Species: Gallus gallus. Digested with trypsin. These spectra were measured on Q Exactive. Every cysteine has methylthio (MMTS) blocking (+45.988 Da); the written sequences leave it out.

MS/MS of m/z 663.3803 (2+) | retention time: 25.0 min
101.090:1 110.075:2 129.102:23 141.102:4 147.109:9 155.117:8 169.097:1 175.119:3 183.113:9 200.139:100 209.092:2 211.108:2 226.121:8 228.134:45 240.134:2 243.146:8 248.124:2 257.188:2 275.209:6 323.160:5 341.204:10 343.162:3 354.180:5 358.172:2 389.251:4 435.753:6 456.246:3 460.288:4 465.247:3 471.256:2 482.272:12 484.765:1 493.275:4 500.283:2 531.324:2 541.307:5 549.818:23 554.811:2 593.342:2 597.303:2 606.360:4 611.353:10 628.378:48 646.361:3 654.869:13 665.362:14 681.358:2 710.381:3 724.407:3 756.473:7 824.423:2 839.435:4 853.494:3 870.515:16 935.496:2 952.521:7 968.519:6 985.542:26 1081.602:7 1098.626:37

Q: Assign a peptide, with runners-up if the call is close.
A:
- NILDNKPAANKK [almost certain, 99%]

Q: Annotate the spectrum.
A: 200.14 -> a2; 628.38 -> y6; 228.13 -> b2; 1098.63 -> y10; 985.54 -> y9; 549.82 -> y10^2; 129.10 -> y1-18; 870.52 -> y8; 654.87 -> prec-17^2; 482.27 -> internal-PAANK; 611.35 -> y6-17; 243.15 -> internal-NK; 1081.60 -> y10-17; 756.47 -> y7; 968.52 -> y9-17; 275.21 -> y2; 541.31 -> y10-17^2; 460.29 -> y4; 606.36 -> y11^2; 141.10 -> internal-PA-28; 493.28 -> y9^2; 389.25 -> y3; 343.16 -> internal-LDN; 456.25 -> b4; 853.49 -> y8-17; 531.32 -> y5; 240.13 -> internal-PAA; 358.17 -> internal-DNK; 211.11 -> b2-17; 471.26 -> internal-LDNK; 681.36 -> b6-17; 169.10 -> internal-PA; 484.77 -> y9-17^2